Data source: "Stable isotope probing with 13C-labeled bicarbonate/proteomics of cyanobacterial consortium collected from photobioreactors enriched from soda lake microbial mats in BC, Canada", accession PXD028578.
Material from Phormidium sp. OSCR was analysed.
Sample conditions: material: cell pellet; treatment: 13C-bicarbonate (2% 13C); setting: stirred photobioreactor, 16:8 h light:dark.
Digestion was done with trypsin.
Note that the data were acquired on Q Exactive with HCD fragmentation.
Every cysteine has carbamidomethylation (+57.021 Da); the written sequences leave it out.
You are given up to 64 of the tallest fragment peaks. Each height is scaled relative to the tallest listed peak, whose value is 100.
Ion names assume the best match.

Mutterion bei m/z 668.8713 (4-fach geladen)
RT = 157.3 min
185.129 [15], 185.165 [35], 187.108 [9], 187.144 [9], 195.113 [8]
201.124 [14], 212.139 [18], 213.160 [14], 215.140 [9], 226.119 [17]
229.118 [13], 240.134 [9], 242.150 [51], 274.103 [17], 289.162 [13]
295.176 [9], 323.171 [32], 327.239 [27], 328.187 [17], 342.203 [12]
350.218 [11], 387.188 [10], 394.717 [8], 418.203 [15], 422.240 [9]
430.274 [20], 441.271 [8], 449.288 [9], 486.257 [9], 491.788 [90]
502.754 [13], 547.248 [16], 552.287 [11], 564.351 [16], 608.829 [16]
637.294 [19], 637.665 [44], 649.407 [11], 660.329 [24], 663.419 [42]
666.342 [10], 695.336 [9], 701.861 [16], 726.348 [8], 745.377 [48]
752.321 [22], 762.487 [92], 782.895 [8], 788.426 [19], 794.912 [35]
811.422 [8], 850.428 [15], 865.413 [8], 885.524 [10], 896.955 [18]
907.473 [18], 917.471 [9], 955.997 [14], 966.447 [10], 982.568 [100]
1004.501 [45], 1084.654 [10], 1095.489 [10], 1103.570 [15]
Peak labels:
- y3 +GGR, 289.162
- y4 +E, 418.203
- y5 +E, 547.248
- y6 +L, 660.329
- y7 +K, 788.426
- y7^2, 394.717
- y8 +E, 917.471
- y9 +S, 1004.501
- y9^2, 502.754
- y10 +V, 1103.570
- y10^2, 552.287
- y11^2 +L, 608.829
- y12^2 +D, 666.342
- y13^2 +A, 701.861
- y14^2 +S, 745.377
- y15^2 +V, 794.912
- y17^2 +PQ, 907.473
- y18^2 +P, 955.997
- y18^3, 637.665
- b2 +IT, 215.140
- b5 +VLH, 564.351
- b6 +V, 663.419
- b7 +V, 762.487
- b8^2 +P, 430.274
- b10 +PQ, 1084.654
- y16-NH3^2, 850.428
- a2, 187.144
- internal-VL-CO, 185.165
- internal-VS, 187.108
- internal-PP, 195.113
- internal-TV, 201.124
- internal-VL, 213.160
- internal-PQ, 226.119
- internal-DL, 229.118
- internal-SAD, 274.103
- internal-PPQ, 323.171
- internal-DLV, 328.187
- internal-VLH, 350.218
- internal-SADL, 387.188
- internal-VPPQ, 422.240
- internal-VLHV, 449.288
Putative IDs:
1. ITVLHVVPPQVSADLVSEKLEEGGR	0.99
Modifications: none; Mass error: +0.6 ppm; Share of listed intensity explained: 63%; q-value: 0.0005; Residues the ladder does not order: I1-T2, V3-H5, P9-Q10, G23-R25